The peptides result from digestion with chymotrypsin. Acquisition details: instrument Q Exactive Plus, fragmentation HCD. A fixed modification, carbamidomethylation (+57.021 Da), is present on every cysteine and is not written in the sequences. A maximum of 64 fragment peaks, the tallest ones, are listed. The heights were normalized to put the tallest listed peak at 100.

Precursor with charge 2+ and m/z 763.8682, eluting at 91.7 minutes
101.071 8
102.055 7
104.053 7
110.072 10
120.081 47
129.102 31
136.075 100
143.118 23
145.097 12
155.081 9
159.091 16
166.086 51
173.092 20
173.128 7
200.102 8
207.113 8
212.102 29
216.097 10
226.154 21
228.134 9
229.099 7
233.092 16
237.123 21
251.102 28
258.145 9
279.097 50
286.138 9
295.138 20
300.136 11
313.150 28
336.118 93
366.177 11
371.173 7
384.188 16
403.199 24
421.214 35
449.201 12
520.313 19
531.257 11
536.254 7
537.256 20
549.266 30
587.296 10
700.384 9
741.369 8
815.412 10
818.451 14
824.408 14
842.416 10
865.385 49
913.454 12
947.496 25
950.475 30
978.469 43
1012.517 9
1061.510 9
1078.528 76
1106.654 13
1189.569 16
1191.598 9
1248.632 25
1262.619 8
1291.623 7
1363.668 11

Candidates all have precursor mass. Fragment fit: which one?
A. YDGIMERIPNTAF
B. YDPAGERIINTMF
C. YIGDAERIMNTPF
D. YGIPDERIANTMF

Choice A, YDGIMERIPNTAF.

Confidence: 99%
Ions assigned:
166.086  y1
237.123  y2
549.266  y5
818.451  y7
947.496  y8
1078.528  y9
1248.632  y11
1363.668  y12
279.097  b2
336.118  b3
449.201  b4
865.385  b7
978.469  b8
1189.569  b10
531.257  y5-18
1061.510  y9-17
251.102  a2
950.475  a8
145.097  internal-TA-28
155.081  internal-TA-18
173.092  internal-TA
212.102  internal-PN
216.097  internal-NT
286.138  internal-DGI
295.138  internal-PNT-18
313.150  internal-PNT
384.188  internal-PNTA
102.055  Imm-E
104.053  Imm-M
120.081  Imm-F
136.075  Imm-Y